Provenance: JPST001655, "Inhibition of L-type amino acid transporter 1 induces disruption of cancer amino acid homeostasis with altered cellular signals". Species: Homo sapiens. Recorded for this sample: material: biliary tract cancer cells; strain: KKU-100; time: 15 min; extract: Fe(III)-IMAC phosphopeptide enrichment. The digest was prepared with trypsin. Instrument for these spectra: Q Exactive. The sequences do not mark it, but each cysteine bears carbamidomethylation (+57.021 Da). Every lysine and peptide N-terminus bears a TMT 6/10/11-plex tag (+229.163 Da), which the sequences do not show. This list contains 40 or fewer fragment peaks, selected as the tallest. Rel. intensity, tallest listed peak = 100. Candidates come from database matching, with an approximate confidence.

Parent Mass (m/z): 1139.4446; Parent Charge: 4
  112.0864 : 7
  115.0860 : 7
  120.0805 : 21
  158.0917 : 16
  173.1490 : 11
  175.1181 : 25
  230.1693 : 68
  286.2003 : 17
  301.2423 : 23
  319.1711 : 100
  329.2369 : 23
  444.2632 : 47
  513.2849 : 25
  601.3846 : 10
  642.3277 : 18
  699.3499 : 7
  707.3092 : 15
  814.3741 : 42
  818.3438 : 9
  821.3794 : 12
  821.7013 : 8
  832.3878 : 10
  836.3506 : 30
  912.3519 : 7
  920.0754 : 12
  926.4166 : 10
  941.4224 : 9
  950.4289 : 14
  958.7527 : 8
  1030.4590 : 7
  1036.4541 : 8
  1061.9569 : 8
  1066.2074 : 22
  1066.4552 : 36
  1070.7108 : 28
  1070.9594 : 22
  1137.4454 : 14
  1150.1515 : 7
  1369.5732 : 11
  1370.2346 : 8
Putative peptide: VDS(ph)EGDFS(ph)ENDDAAGDFRS(ph)GDEEFKGEDELCDSGR
ID confidence: high
Other contenders: n/a
Formula: C171[13C]8H269N46[15N]2O83P3S | Cleavages seen: 11 of 34 | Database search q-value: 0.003 | From protein: A-kinase anchor protein 8 (AKAP8, O43823) | Residues: 321-355 | Organism: Homo sapiens | Measured neutral mass: 4553.749 Da | Stretches of unproven order: S3-D6, F7-S19, G20-D21, F24-K25, G26-D28, L30-D32, S33-G34
Annotated peaks:
mz,ion
112.0864,imm(R-NH3)
120.0805,imm(F)
158.0917,y1-NH3
175.1181,y1
230.1693,tag ion
301.2423,a1
319.1711,y3
329.2369,b1
444.2632,b2
513.2849,b3-H3PO4
642.3277,b4-H3PO4
699.3499,b5-H3PO4
707.3092,y6
814.3741,b6-H3PO4
818.3438,y7-H2O
821.3794,y12++
836.3506,y7
912.3519,b6
941.4224,y14-H2O++
950.4289,y14++
1036.4541,y16++
1070.9594,y17-H3PO4++
1137.4454,y10